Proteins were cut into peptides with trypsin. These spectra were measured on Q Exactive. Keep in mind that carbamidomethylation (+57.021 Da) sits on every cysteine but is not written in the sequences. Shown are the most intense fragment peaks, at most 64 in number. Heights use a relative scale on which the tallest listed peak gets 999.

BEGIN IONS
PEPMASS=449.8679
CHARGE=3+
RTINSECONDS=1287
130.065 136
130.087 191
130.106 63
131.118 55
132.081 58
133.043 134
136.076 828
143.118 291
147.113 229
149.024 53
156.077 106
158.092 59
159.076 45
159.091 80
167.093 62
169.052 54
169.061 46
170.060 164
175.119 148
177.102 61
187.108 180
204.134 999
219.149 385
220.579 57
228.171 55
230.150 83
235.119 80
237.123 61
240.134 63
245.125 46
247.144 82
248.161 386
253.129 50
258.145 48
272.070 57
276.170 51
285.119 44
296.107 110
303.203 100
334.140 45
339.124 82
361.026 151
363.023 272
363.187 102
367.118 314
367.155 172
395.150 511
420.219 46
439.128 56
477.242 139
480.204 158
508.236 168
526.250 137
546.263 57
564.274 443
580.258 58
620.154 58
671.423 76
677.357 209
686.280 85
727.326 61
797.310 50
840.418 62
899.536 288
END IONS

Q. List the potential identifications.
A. AKEGFECYDTK [almost certain]

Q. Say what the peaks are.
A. [(136.08, "imm(Y)"), (248.16, "y2"), (147.11, "y1"), (130.09, "y1-NH3"), (508.24, "y4-H2O"), (526.25, "y4"), (133.04, "imm(C(cam))"), (363.19, "y3"), (686.28, "y5"), (230.15, "y2-H2O"), (439.13, "int CYD"), (797.31, "y6-H2O"), (334.14, "int EGF")]

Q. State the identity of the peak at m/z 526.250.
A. The ion at m/z 526.250 is y4, corresponding to the last 4 residues (YDTK), charge 1+.

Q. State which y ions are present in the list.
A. y1, y2, y3, y4 and y5.